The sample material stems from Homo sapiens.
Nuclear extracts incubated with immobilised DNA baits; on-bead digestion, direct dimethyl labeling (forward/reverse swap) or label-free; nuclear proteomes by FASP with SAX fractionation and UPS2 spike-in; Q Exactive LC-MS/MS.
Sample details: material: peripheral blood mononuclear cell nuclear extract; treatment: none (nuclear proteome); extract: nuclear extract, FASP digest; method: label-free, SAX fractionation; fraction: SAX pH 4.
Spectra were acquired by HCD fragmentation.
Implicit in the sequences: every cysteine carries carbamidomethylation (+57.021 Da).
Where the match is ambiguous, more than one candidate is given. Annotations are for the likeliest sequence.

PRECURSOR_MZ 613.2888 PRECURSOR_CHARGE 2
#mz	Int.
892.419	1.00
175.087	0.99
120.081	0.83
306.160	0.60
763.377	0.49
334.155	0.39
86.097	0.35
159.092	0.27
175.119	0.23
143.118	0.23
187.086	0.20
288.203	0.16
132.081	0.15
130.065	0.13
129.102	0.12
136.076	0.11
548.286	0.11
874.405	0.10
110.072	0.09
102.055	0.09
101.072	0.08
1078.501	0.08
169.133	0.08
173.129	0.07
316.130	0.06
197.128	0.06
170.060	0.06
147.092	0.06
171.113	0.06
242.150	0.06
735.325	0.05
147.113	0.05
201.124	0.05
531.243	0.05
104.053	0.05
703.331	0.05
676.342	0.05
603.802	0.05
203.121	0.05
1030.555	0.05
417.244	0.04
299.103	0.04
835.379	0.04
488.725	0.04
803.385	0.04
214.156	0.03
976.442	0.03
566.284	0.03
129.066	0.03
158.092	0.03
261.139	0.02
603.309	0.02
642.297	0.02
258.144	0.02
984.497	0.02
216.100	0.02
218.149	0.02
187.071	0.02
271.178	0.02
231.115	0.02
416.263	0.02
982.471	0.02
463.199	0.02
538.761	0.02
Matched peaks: [(175.119, "y1"), (288.203, "y2"), (417.244, "y3"), (548.286, "y4"), (676.342, "y5"), (763.377, "y6"), (892.419, "y7"), (1078.501, "y8"), (334.155, "b2"), (463.199, "b3"), (158.092, "y1-NH3"), (271.178, "y2-NH3"), (874.405, "y7-H2O"), (531.243, "y8-NH3 2+"), (306.160, "a2"), (216.100, "int(SQ)"), (316.130, "int(WE)"), (86.097, "immonium L/I"), (101.072, "immonium Q"), (102.055, "immonium E"), (104.053, "immonium M"), (120.081, "immonium F"), (159.092, "immonium W")]
Rank 1: FWESQMELR (confident, 99%)
Theoretical neutral mass: 1224.5597 Da
Protein's organism: Homo sapiens